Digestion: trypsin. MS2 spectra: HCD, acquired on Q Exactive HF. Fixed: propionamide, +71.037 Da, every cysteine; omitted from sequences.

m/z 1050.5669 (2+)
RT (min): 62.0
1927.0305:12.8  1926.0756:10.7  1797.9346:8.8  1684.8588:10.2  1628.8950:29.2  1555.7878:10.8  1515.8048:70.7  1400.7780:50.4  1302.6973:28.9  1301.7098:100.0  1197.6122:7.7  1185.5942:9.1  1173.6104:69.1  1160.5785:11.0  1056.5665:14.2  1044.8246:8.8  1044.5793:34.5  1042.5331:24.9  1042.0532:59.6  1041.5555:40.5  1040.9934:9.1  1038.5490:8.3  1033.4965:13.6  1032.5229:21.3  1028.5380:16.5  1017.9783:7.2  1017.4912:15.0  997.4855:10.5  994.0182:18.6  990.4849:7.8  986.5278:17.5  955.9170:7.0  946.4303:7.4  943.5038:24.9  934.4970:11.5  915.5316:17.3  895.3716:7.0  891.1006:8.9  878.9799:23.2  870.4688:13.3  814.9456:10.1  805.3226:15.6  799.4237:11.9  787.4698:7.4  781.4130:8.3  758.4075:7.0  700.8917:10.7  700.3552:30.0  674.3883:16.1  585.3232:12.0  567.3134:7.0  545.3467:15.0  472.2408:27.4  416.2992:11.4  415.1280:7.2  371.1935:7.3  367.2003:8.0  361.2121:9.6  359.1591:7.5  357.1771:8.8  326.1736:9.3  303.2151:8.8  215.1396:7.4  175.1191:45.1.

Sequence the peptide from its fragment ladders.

The 2+ precursor at m/z 1050.5669 corresponds to a neutral mass of 2099.119 Da.

y series, read from the C-terminus, starting from water plus a proton (19.018):
y1 175.1191: +156.1013 = R
y2 303.2151: +128.0960 = K
y3 416.2992: +113.0841 = L/I
y4 545.3467: +129.0475 = E
y5 674.3883: +129.0416 = E
y6 787.4698: +113.0815 = L/I
y7 915.5316: +128.0618 = Q
y8 1044.5793: +129.0477 = E
y9 1173.6104: +129.0311 = E
y10 1301.7098: +128.0994 = K
y11 1400.7780: +99.0682 = V
y12 1515.8048: +115.0268 = D
y13 1628.8950: +113.0902 = L/I
Delta (MH+ - last y): 471.23 = an unresolved gap

With a proton (1.007) as the starting point, the b ladder from the N-terminus reads:
b2 215.1396: +214.1323 = possibly L/I + T
b4 472.2408: +257.1012 = possibly A + W, or E + Q
b5 585.3232: +113.0824 = L/I
b6 700.3552: +115.0320 = D
b7 799.4237: +99.0685 = V
b9 1056.5665: +257.1428 = possibly E + K, or R + T
b10 1185.5942: +129.0277 = E
b? 1555.7878: +370.1936 = an unresolved gap

These singly charged ions give only part of the sequence: <214.1323><257.1012>LDVKEEQLEELKR. Any L could be I.

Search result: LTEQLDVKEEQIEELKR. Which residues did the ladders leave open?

Gap 214.1323 -> LT (214.132)
Gap 257.1012 -> EQ (257.101)
Total: 2099.111 Da calculated, 2099.119 Da from the precursor.

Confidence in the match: almost certain
Peak annotations:
175.1191 y1
215.1396 b2
303.2151 y2
326.1736 b3-H2O
357.1771 int. QLD
359.1591 int. TEQ
371.1935 int. EQL
416.2992 y3
472.2408 b4
545.3467 y4
567.3134 b5-H2O
585.3232 b5
674.3883 y5
700.3552 b6
700.8917 y11++
758.4075 y12++
781.4130 b7-H2O
787.4698 y6
799.4237 b7
814.9456 y13++
870.4688 y14-NH3++
878.9799 y14++
915.5316 y7
934.4970 y15-H2O++
943.5038 y15++
994.0182 y16++
1038.5490 b9-H2O
1041.5555 precursor-H2O++
1042.0532 precursor-NH3++
1044.5793 y8
1056.5665 b9
1173.6104 y9
1185.5942 b10
1301.7098 y10
1400.7780 y11
1515.8048 y12
1555.7878 b13
1628.8950 y13
1684.8588 b14
1797.9346 b15